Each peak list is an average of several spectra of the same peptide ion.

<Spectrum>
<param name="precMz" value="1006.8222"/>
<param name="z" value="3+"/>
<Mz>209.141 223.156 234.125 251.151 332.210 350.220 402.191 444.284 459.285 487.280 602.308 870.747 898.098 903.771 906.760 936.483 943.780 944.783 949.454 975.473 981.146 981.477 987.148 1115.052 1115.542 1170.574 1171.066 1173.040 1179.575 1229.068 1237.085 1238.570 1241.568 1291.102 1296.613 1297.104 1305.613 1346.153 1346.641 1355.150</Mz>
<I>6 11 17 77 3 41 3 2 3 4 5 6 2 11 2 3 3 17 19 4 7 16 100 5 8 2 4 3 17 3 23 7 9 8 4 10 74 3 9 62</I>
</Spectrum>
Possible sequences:
#1 LHVHDENNEC(cam)GIGDVVEIRECRPLSK, probability 60%
#2 anything else, probability 40%
Assignments: 223.16 is a2+, 251.15 is b2+, 332.21 is b3-H2O+, 350.22 is b3+, 444.28 is y4+, 459.29 is a4+, 487.28 is b4+, 602.31 is b5+

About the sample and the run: The sample is from Escherichia coli. Which fragmentation method? HCD.